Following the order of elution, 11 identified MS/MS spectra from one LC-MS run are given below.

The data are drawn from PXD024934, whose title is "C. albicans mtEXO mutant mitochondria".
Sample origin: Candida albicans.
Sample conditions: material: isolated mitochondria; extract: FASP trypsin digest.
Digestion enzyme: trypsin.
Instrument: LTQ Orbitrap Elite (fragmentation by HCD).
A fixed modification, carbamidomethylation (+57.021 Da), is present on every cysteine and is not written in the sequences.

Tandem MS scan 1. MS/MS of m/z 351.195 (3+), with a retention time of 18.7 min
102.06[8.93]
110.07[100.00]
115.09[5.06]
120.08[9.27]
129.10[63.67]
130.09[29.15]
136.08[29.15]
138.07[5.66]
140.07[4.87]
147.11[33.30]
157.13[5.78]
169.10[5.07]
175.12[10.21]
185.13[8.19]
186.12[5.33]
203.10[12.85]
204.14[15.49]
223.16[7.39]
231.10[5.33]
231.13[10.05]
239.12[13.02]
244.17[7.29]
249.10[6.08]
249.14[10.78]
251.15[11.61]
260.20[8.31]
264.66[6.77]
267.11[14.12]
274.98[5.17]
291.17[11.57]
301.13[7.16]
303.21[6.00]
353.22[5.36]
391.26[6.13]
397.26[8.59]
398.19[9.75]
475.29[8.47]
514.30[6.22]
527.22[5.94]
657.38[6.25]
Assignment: KHEPYHLK - very high
Mods: none | Calculated monoisotopic mass: 1050.5611 Da | Bonds covered: 4 of 7
Peaks accounted for:
110.07 → Imm-H
129.10 → y1-18
147.11 → y1
130.09 → y1-17
136.08 → Imm-Y
267.11 → int. HE
239.12 → int. HE-28
251.15 → int. HL
249.14 → b2-17
102.06 → Imm-E
397.26 → y3
260.20 → y2
223.16 → int. HL-28
301.13 → int. YH
657.38 → y5
249.10 → int. HE-18
527.22 → int. HEPY

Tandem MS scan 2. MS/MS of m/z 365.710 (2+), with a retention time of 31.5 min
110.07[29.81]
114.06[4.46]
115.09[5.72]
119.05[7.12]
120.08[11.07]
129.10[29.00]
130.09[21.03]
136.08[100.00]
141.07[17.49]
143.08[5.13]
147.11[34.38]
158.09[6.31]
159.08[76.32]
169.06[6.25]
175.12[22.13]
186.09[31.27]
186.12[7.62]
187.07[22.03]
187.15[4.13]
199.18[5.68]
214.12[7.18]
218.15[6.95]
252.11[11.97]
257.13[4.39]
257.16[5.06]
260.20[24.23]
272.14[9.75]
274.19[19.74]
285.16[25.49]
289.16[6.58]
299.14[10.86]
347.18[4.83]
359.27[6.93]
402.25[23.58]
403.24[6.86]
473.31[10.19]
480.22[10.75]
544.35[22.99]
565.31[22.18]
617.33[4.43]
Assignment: DAANVLK - very high
Mods: none | Calculated monoisotopic mass: 729.4021 Da | Bonds covered: 5 of 6
Peaks accounted for:
159.08 → a2
147.11 → y1
129.10 → y1-18
285.16 → int. ANV
260.20 → y2
544.35 → y5
187.07 → b2
130.09 → y1-17
473.31 → y4
359.27 → y3
169.06 → b2-18
257.13 → int. AAN

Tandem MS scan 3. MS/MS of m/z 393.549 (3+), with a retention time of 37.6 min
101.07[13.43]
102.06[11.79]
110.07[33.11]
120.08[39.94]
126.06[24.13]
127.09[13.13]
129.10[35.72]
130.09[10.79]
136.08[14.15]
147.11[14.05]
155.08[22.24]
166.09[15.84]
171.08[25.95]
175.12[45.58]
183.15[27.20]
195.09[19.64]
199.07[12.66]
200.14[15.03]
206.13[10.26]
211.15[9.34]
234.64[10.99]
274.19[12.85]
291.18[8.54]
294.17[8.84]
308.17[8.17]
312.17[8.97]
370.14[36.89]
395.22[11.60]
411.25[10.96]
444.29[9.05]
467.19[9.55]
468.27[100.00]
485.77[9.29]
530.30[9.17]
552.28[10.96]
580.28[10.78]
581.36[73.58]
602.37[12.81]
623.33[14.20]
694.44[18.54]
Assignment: QSDGPIIGHVR - very high
Mods: none | Calculated monoisotopic mass: 1177.6204 Da | Bonds covered: 6 of 10
Peaks accounted for:
468.27 → y4
581.36 → y5
175.12 → y1
370.14 → b4-18
110.07 → Imm-H
183.15 → int. PI-28
155.08 → int. GP
195.09 → int. GH
694.44 → y6
101.07 → a1
127.09 → int. GP-28
274.19 → y2
199.07 → b2-17
234.64 → y4(2+)
411.25 → y3
580.28 → b6-18
206.13 → y3(2+)
467.19 → b5-18
211.15 → int. PI
291.18 → y5(2+)
308.17 → int. IGH

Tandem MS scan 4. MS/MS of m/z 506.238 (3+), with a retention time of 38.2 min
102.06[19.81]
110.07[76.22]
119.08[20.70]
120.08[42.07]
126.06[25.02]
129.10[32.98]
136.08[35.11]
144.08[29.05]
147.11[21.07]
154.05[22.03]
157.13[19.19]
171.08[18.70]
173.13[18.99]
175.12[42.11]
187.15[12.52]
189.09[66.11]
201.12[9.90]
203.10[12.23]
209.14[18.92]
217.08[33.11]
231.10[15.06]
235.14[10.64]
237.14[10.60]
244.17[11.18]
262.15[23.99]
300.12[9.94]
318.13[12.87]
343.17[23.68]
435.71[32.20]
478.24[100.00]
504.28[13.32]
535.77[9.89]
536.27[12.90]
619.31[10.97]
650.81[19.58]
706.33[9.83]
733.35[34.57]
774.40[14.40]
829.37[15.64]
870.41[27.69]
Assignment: SETESIHNDLESR - very high
Mods: none | Calculated monoisotopic mass: 1515.6801 Da | Bonds covered: 9 of 12
Peaks accounted for:
110.07 → Imm-H
189.09 → a2
175.12 → y1
733.35 → y6
217.08 → b2
435.71 → y7(2+)
870.41 → y7
262.15 → y2
102.06 → Imm-E
650.81 → y11(2+)
173.13 → int. SI-28
231.10 → int. ET
504.28 → y4
536.27 → y9(2+) iso1
318.13 → b3
203.10 → int. ET-28
619.31 → y5
300.12 → b3-18
201.12 → int. SI
535.77 → y9(2+)
706.33 → y12-18(2+)

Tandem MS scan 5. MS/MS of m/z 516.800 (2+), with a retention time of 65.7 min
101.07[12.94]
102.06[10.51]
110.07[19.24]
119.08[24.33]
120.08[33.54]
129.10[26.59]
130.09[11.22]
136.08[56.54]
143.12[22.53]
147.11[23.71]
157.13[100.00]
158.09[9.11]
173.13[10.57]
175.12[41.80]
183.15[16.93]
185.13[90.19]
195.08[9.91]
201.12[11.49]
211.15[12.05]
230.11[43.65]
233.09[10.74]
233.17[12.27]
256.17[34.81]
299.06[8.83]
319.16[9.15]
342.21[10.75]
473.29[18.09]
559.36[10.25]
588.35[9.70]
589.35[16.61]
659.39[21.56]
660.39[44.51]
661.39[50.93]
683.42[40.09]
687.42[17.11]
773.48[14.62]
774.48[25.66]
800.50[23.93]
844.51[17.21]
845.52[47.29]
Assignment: YSVPIVAAGR - high
Mods: none | Calculated monoisotopic mass: 1031.5764 Da | Bonds covered: 3 of 9
Peaks accounted for:
136.08 → Imm-Y
175.12 → y1
683.42 → y7
473.29 → y5
342.21 → y7(2+)
233.09 → b2-18
158.09 → y1-17

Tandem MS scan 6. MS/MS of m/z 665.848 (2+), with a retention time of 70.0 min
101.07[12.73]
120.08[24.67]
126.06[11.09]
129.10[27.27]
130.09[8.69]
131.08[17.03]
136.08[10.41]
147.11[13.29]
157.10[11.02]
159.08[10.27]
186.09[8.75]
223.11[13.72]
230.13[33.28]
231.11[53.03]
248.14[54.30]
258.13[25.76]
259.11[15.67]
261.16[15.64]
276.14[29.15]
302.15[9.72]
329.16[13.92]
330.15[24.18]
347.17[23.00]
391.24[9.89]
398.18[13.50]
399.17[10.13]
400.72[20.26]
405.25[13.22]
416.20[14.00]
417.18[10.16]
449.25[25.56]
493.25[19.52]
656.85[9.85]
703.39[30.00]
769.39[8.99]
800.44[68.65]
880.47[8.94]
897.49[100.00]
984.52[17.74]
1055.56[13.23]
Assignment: QFASPPPITMNK - very high
Mods: none | Calculated monoisotopic mass: 1329.6751 Da | Bonds covered: 8 of 11
Peaks accounted for:
897.49 → y8
800.44 → y7
248.14 → a2
703.39 → y6
276.14 → b2
129.10 → y1-18
258.13 → b2-18
449.25 → y8(2+)
120.08 → Imm-F
330.15 → b3-17
347.17 → b3
400.72 → y7(2+)
493.25 → y4
984.52 → y9
131.08 → int. AS-28
259.11 → b2-17
261.16 → y2
416.20 → b4-18
329.16 → b3-18
147.11 → y1
1055.56 → y10
405.25 → int. PPPI
101.07 → a1
159.08 → int. AS
417.18 → b4-17
656.85 → precursor-18(2+)
880.47 → y8-17
130.09 → y1-17

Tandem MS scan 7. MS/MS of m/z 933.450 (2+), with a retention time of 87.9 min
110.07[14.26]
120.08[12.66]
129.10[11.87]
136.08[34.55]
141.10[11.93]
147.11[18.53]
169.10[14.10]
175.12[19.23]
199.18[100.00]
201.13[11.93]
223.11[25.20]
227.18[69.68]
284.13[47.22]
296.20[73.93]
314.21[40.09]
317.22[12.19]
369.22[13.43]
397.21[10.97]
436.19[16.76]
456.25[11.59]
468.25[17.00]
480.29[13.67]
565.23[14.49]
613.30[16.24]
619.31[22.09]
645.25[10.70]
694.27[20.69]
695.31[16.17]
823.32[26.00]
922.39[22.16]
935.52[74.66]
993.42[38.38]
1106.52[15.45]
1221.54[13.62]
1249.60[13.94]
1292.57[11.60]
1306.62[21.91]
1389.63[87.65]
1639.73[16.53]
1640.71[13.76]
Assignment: IISYPADIAVEEECEK - very high
Mods: only the fixed ones | Calculated monoisotopic mass: 1864.8764 Da | Bonds covered: 13 of 15
Peaks accounted for:
199.18 → a2
1389.63 → y12
296.20 → b3-18
227.18 → b2
284.13 → int. PAD
314.21 → b3
993.42 → y8
136.08 → Imm-Y
823.32 → y6
922.39 → y7
694.27 → y5
147.11 → y1
468.25 → int. PADIA
436.19 → y3
1639.73 → y14
695.31 → y12(2+)
1106.52 → y9
565.23 → y4
169.10 → int. PA
1221.54 → y10
141.10 → int. PA-28
201.13 → int. IS
129.10 → y1-18
1292.57 → y11
397.21 → int. PADI

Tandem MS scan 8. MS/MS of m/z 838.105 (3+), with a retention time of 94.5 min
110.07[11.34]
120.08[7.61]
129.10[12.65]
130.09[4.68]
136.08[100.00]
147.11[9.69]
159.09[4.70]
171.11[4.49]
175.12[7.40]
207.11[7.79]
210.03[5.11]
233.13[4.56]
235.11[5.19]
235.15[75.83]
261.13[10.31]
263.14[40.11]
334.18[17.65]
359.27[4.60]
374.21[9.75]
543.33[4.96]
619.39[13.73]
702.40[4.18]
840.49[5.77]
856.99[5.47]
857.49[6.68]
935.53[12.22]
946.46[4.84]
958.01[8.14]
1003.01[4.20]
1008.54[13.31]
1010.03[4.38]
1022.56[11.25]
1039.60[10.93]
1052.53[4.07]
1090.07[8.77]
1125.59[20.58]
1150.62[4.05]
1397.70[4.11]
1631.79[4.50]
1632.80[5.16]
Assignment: YVAYTSDIGESFRPVAHPYLVK - high
Mods: none | Calculated monoisotopic mass: 2511.2798 Da | Bonds covered: 8 of 21
Peaks accounted for:
136.08 → Imm-Y
235.15 → a2
263.14 → b2
1125.59 → y20(2+)
334.18 → b3
619.39 → y5
1008.54 → y18(2+)
129.10 → y1-18
110.07 → Imm-H
261.13 → int. PY
374.21 → int. PYL
147.11 → y1
1090.07 → y19(2+)
958.01 → y17(2+)
207.11 → int. AY-28
120.08 → Imm-F
857.49 → y15(2+) iso1
856.99 → y15(2+)
235.11 → int. AY
130.09 → y1-17
359.27 → y3
233.13 → int. PY-28
171.11 → int. VA

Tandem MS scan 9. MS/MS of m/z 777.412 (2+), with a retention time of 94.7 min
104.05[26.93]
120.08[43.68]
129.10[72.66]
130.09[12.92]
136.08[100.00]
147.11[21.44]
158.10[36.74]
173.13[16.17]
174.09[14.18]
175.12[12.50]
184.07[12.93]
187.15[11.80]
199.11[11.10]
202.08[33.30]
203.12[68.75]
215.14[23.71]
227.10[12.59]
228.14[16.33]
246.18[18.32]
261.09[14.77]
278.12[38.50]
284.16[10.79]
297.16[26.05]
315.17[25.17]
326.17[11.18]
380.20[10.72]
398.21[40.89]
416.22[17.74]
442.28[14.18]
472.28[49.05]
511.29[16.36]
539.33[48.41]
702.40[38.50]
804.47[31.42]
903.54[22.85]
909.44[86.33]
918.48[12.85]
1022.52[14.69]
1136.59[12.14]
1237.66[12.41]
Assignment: GGYMELVGFKPEVK - high
Mods: none | Calculated monoisotopic mass: 1552.7960 Da | Bonds covered: 6 of 13
Peaks accounted for:
136.08 → Imm-Y
129.10 → y1-18
472.28 → y4
120.08 → Imm-F
278.12 → b3
804.47 → y7
104.05 → Imm-M
903.54 → y8
147.11 → y1
246.18 → y2
130.09 → y1-17
326.17 → int. PEV
Further peaks fit a co-eluting peptide: NSITLIPSENFTSK [z=2] - b2 202.08, b3 315.17, b4 416.22, y8 909.44, y9 1022.52

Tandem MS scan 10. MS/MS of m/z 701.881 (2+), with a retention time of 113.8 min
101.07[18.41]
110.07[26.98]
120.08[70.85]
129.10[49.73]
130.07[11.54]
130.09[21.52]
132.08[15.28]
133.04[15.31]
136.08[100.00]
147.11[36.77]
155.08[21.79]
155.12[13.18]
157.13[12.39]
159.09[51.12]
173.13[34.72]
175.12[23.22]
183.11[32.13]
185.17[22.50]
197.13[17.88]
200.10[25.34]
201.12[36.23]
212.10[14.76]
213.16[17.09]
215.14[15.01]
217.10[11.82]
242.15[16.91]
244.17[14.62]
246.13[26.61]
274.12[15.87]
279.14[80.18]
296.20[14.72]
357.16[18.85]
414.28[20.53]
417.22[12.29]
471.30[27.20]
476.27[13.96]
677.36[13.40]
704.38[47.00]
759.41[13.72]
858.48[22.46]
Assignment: AQWGASIAFPNIK - high
Mods: none | Calculated monoisotopic mass: 1401.7405 Da | Bonds covered: 3 of 12
Peaks accounted for:
120.08 → Imm-F
159.09 → Imm-W
129.10 → y1-18
147.11 → y1
471.30 → y4
200.10 → b2
130.09 → y1-17
101.07 → Imm-Q

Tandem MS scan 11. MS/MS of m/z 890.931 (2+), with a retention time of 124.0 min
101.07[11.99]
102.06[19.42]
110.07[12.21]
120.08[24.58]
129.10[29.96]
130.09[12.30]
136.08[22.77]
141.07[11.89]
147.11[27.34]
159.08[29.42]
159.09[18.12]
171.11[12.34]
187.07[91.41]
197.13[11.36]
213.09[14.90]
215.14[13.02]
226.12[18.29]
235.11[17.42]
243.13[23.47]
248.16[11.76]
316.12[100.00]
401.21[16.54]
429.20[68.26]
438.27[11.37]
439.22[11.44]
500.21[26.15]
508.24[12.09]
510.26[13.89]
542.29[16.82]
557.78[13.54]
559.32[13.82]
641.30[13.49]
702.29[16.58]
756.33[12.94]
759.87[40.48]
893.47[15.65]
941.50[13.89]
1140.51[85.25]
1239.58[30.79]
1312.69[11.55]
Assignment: GEELIVPTWDMAYEK - very high
Mods: none | Calculated monoisotopic mass: 1779.8389 Da | Bonds covered: 10 of 14
Peaks accounted for:
316.12 → b3
187.07 → b2
1140.51 → y9
429.20 → b4
1239.58 → y10
129.10 → y1-18
159.08 → a2
147.11 → y1
500.21 → int. PTWD
243.13 → int. EL
136.08 → Imm-Y
102.06 → Imm-E
159.09 → Imm-W
235.11 → int. AY
542.29 → b5
702.29 → int. PTWDMA
401.21 → a4
510.26 → y4
641.30 → y5
215.14 → int. EL-28
756.33 → y6
130.09 → y1-17
439.22 → y3
197.13 → int. VP